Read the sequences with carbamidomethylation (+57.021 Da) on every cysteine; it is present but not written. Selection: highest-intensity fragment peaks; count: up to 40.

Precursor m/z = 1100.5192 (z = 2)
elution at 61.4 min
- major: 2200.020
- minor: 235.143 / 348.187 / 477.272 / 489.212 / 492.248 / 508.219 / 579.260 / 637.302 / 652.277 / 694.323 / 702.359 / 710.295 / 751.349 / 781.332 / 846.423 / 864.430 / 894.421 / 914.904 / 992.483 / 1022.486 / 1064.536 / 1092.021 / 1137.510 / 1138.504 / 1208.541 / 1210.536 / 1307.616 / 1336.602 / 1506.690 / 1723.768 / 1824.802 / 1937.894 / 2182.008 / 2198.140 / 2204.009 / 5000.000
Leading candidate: YVITCGGLQADQLAMACGGSK, 99%
Molecular formula: C91H150N26O31S3; Backbone bonds with an ion: 16 of 20; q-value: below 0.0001; Observed mass: 2199.024 Da; Order taken from the database: Y1-V2, G18-K21
Assignments: 2200.02 prec+; 1937.89 y19+; 1824.80 y18+; 710.30 y7+; 781.33 y8+; 579.26 y6+; 992.48 b9+; 508.22 y5+; 864.43 b8+; 1092.02 prec-NH3++; 894.42 y9+; 1022.49 y10+; 751.35 b7+; 637.30 b5+; 1723.77 y17+; 1208.54 y12+; 1336.60 y13+; 694.32 b6+; 477.27 b4+; 348.19 y4+; 1506.69 y15+; 1138.50 y11+ M+1; 1137.51 y11+; 846.42 b8-H2O+; 235.14 a2+

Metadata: The sample is from Adineta vaga. Recorded for this sample: material: whole animal soluble protein extract. The digesting enzyme was trypsin. Mass spectrometer used: timsTOF Pro.